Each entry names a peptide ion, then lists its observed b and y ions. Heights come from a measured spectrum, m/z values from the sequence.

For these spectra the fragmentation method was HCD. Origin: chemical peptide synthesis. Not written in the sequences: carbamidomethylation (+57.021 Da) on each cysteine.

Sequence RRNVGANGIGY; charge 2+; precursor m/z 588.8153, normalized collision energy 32
182.081(33) = y1
239.103(82) = y2
292.175(6) = b5++
313.210(9) = b2
384.715(24) = b7++
413.226(100) = b8++
469.768(45) = b9++
498.278(55) = b10++
523.251(6) = y5
654.379(9) = b6
825.444(12) = b8
1020.522(6) = y10

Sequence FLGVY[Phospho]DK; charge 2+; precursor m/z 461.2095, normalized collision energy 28
147.113(2) = y1
261.160(11) = b2
262.140(3) = y2
318.181(3) = b3
387.675(3) = y6++
505.169(19) = y3
604.238(6) = y4
661.259(100) = y5
774.343(14) = y6

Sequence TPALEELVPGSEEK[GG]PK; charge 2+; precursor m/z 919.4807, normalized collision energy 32
199.108(8) = b2
244.166(5) = y2
270.145(18) = b3
383.229(10) = b4
486.303(9) = y3
512.271(8) = b5
641.314(18) = b6
744.389(2) = y5
754.398(19) = b7
853.467(9) = b8
888.442(5) = y7
985.495(100) = y8
1084.563(21) = y9
1197.647(9) = y10
1326.690(7) = y11
1455.733(7) = y12
1568.817(2) = y13

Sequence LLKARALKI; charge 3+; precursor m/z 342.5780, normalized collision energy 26
132.102(13) = y1
227.175(6) = b2
260.197(7) = y2
327.227(3) = b6++
336.232(6) = y6++
400.279(100) = y7++
447.816(9) = b8++
456.821(97) = y8++
600.419(2) = y5
653.446(13) = b6
671.456(22) = y6
766.530(3) = b7
799.551(10) = y7

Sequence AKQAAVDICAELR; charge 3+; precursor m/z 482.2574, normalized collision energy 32
175.119(18) = y1
200.139(7) = b2
288.203(34) = y2
324.660(8) = y5++
328.198(7) = b3
342.687(6) = b7++
399.235(13) = b4
417.246(16) = y3
470.272(22) = b5
488.283(66) = y4
569.341(12) = b6
623.316(2) = y11++
648.313(100) = y5
684.367(46) = b7
761.397(16) = y6
797.452(8) = b8
876.424(18) = y7

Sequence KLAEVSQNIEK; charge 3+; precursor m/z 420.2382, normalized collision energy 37
147.113(97) = y1
242.186(19) = b2
276.155(86) = y2
313.223(35) = b3
389.239(35) = y3
442.266(100) = b4
503.282(59) = y4
541.334(43) = b5
628.366(11) = b6
631.341(16) = y5
718.373(32) = y6
756.425(8) = b7
870.468(8) = b8

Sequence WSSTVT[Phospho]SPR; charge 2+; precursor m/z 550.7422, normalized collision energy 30
175.119(23) = y1
272.172(42) = y2
274.119(46) = b2
359.204(42) = y3
540.218(16) = y4
639.286(11) = y5
740.334(29) = y6
827.366(100) = y7
914.398(86) = y8

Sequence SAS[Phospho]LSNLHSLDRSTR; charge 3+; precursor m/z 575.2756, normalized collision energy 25
159.076(17) = b2
260.154(6) = y4++
317.667(1) = y5++
326.075(6) = b3
374.209(1) = y6++
417.725(10) = y7++
486.254(17) = y8++
542.797(11) = y9++
599.818(27) = y10++
634.327(2) = y5
643.334(100) = y11++
699.876(38) = y12++
753.318(2) = b7
783.375(46) = y13++

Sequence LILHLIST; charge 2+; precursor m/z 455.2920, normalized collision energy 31
120.066(67) = y1
207.098(50) = y2
227.175(21) = b2
340.259(5) = b3
433.266(8) = y4
477.318(100) = b4
570.325(5) = y5
590.402(93) = b5
683.409(15) = y6
703.487(19) = b6

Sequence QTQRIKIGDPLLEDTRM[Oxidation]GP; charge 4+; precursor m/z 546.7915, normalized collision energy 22
116.071(5) = y1
173.092(4) = y2
289.142(1) = y5++
320.127(2) = y3
346.655(4) = y6++
379.884(10) = b10+++
411.177(9) = y7++
417.579(5) = b11+++
455.273(9) = b12+++
467.719(19) = y8++
476.229(5) = y4
498.288(6) = b13+++
520.796(8) = b9++
536.630(3) = b14+++
569.322(24) = b10++
570.312(5) = b15+++
577.276(10) = y5
622.346(5) = b16+++
625.864(100) = b11++
627.357(5) = b5
671.358(7) = b17+++
682.406(23) = b12++
690.365(13) = b18+++
692.303(27) = y6
746.928(3) = b13++
804.441(2) = b14++
821.346(32) = y7
934.430(11) = y8

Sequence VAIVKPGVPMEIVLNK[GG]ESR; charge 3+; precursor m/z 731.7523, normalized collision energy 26
171.113(20) = b2
175.119(15) = y1
262.151(15) = y2
284.197(25) = b3
374.191(6) = y5++
383.265(21) = b4
391.194(14) = y3
430.733(16) = y6++
431.281(15) = b9++
480.267(23) = y7++
536.809(10) = y8++
561.323(53) = b11++
601.330(6) = y9++
617.865(36) = b12++
633.331(17) = y4
667.399(10) = b13++
715.377(39) = y11++
747.374(77) = y5
764.503(46) = b8
841.948(48) = y14++
860.458(100) = y6
902.032(6) = b16++
905.996(18) = y15++
955.530(19) = y16++
959.527(65) = y7
992.596(6) = b10
1012.072(15) = y17++
1047.591(11) = y18++
1072.611(25) = y8
1121.639(46) = b11
1201.654(12) = y9
1234.723(21) = b12
1429.747(5) = y11

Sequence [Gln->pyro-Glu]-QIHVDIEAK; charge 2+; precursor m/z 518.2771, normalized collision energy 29
147.113(58) = y1
218.150(100) = y2
225.123(3) = b2
347.193(10) = y3
362.182(97) = b3
406.219(97) = y7++
460.277(24) = y4
461.251(42) = b4
575.304(70) = y5
576.278(63) = b5
674.372(67) = y6
689.362(33) = b6
811.431(6) = y7
818.404(72) = b7
889.441(22) = b8

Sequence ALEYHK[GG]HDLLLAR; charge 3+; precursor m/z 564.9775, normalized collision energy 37
175.119(50) = y1
185.128(48) = b2
246.156(16) = y2
314.171(11) = b3
359.240(31) = y3
419.251(7) = y7++
472.324(40) = y4
540.320(27) = y8++
554.762(5) = b8++
585.408(68) = y5
608.849(50) = y9++
611.304(3) = b9++
614.293(4) = b5
690.381(26) = y10++
700.435(64) = y6
754.902(25) = y11++
811.444(8) = y12++
837.494(100) = y7
1079.632(44) = y8
1216.691(4) = y9

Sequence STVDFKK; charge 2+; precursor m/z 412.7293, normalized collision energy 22
147.113(10) = y1
189.087(47) = b2
275.208(3) = y2
288.155(1) = b3
318.689(14) = y5++
369.213(23) = y6++
403.182(6) = b4
422.276(19) = y3
537.303(45) = y4
550.251(2) = b5
636.372(100) = y5
737.419(6) = y6